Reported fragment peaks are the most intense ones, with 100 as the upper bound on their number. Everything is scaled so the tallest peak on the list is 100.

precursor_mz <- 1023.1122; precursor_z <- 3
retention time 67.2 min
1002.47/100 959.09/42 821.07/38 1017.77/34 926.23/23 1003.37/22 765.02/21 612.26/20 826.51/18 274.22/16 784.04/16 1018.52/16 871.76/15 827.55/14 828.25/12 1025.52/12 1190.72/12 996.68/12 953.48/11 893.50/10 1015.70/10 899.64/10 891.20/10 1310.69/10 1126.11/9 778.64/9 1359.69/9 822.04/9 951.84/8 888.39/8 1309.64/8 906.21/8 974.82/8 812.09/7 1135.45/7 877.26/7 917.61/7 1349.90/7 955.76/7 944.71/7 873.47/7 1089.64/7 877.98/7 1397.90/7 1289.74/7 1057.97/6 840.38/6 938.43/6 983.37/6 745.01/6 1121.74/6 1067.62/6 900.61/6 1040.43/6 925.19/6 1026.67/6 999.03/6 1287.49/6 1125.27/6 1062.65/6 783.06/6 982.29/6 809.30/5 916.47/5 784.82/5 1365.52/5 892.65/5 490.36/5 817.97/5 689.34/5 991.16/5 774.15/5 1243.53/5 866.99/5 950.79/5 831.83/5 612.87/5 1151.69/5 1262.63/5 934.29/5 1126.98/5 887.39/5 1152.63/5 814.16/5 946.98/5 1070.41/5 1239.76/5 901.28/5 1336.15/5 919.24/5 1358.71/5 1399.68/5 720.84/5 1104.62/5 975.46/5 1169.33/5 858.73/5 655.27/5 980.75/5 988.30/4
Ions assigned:
274.22 → y2
490.36 → y4
689.34 → b7
826.51 → y15++
871.76 → b16++
899.64 → y24+++
934.29 → y8
1067.62 → b20++
1289.74 → b24++
Best candidate: AGQDM[+15.9949]GLEHGFEKPLDSAM[+15.9949]SAEEDTDVR - probable
PTMs: oxidation on M5 and oxidation on M19
Formula: C125H195N35O51S2
Theoretical neutral mass: 3066.3183 Da
Precursor error: -1.1 ppm
Intensity explained: 9%
Backbone bonds with an ion: 7 of 27
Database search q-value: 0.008
Protein match: M-phase phosphoprotein 8 (MPHOSPH8, Q99549)
Position in protein: 300-327
Taxon: Homo sapiens
Order not shown by the fragments: A1-D4, M5-L7, E8-K13, P14-D16, S17-S20, A21-D24, T25-D26, V27-R28

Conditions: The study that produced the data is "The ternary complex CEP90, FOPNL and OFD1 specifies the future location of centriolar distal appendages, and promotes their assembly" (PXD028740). Organism(s): Homo sapiens. Experimental condition: strain: HEK293 Flp-In T-REx; material: centrosome-nucleus complexes; extract: streptavidin pull-down (BioID). The protease here was trypsin. Acquisition details: instrument Orbitrap Fusion, fragmentation CID. Fragments were measured at unit resolution, so match them within 0.5 m/z.